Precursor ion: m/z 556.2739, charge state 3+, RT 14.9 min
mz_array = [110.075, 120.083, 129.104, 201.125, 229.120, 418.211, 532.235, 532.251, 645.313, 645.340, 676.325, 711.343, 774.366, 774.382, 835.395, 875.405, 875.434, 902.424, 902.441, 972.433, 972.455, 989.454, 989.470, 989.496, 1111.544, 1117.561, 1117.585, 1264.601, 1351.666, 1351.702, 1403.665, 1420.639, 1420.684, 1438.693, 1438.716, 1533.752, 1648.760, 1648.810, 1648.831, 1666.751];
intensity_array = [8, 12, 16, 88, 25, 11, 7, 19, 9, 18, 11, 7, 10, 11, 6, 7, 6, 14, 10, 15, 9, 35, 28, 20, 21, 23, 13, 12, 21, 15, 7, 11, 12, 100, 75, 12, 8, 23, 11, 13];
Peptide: DLSSFKSQELNERN
Confidence: almost certain, 99%
Next best: n/a
Modifications: none | Calculated mass: 1665.7958 Da | Mass error: +2.4 ppm | Share of listed intensity explained: 56% | Bond coverage: 9 of 13 | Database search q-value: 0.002 | Source protein: Low affinity immunoglobulin epsilon Fc receptor (FCER2, P06734) | Protein positions: 119-132 | Protein's organism: Homo sapiens | Measured neutral mass: 1665.800 Da
Peak labels:
  120.083 Imm-F
  201.125 a2
  229.120 b2
  418.211 y3
  532.235 b5-H2O
  532.251 y4
  645.340 y5
  676.325 y11^2
  711.343 y12-NH3^2
  774.382 y6
  875.434 b8-H2O
  902.441 y7
  972.433 y8-NH3
  989.470 y8
  1117.561 y9
  1351.666 y11
  1420.684 y12-H2O
  1438.693 y12
  1533.752 y13-H2O

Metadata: The sample comes from Homo sapiens. Sample conditions: run type: fraction series; strain: IHW09100; material: HLA-homozygous B lymphoblastoid cells; medium: RPMI with 15% fetal bovine serum and sodium pyruvate; extract: HLA-DQ-bound peptides (SPVL3 antibody affinity eluate); fraction: RP-HPLC fraction 18. Protease: none. Instrument of acquisition: TripleTOF 5600.